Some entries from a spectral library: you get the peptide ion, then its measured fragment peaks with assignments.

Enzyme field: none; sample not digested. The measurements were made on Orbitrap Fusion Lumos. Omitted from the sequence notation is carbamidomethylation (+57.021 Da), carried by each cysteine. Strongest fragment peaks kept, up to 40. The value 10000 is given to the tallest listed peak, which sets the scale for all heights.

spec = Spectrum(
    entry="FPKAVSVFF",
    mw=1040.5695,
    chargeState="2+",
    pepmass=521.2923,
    peak_list=[(120.081, 8770, "imm. F"), (166.086, 3586, "y1"), (226.155, 354, "internal PK"), (228.134, 592), (229.118, 556), (246.144, 405), (313.154, 3201, "y2"), (330.165, 500), (340.258, 387), (347.191, 404), (355.269, 438), (444.259, 494, "b4"), (459.218, 773), (468.353, 754), (485.307, 444), (543.328, 932, "b5"), (553.443, 403), (581.438, 2456), (582.360, 1083, "internal PKAVSV"), (595.323, 1138), (612.350, 1038, "b6-H2O"), (630.360, 2311, "b6"), (666.528, 449), (683.424, 462), (690.397, 433), (694.392, 427), (694.521, 2020), (701.434, 1797, "a7"), (711.418, 1873, "b7-H2O"), (729.428, 10000, "b7"), (759.418, 506), (777.429, 1110), (777.555, 955), (795.570, 772), (798.470, 717), (848.502, 892, "a8"), (858.486, 576, "b8-H2O"), (876.497, 2959, "b8"), (894.507, 410, "y8"), (923.628, 516)]
)
Match confidence: 0.99